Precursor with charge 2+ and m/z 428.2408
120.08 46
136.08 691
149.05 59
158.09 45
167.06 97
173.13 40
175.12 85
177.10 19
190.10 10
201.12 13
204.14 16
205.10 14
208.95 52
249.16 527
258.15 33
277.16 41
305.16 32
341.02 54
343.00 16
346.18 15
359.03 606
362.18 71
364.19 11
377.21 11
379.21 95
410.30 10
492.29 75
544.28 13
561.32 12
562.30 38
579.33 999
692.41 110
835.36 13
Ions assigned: y(5)+ at 579.33 | imm. Y at 136.08 | a(2)+ at 249.16 | y(6)+ at 692.41 | y(3)+ at 379.21 | y(1)+ at 175.12 | y(4)+ at 492.29 | y(3)-NH3+ at 362.18 | imm. F at 120.08 | y(1)-NH3+ at 158.09 | b(2)+ at 277.16 | int(IS-CO) at 173.13 | y(5)-NH3+ at 562.30 | int(SLG) at 258.15 | y(2)-NH3+ at 305.16 | int(GF-CO) at 177.10 | b(3)-H2O+ at 346.18 | int(GF) at 205.10 | int(IS) at 201.12 | y(5)-H2O+ at 561.32 | b(3)+ at 364.19
Possible identities:
  YISLGFR (0.99)
Modifications: none
Molecular formula: C41H62N10O10
Calculated mass: 854.4650 Da
Matched intensity: 76%
Bonds covered: 5 of 6
Source protein: Hydroxyacid aldolase, hypothetical (BruAb1_0857, Q57DR1)
Position in protein: 225-231
Taxon: Brucella abortus
Measured neutral mass: 854.467 Da
Order not fixed by the main ion series: G5-F6

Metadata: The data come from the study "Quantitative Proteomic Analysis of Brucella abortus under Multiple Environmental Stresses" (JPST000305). This one is from Brucella abortus. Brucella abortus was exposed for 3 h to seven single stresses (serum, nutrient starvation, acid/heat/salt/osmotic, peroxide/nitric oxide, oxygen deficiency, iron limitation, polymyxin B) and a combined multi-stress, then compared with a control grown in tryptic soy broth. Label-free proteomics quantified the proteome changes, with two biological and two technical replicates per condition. The sample: strain: 104-M; material: cells. Protease for the digest: trypsin. Note that the instrument was Q Exactive.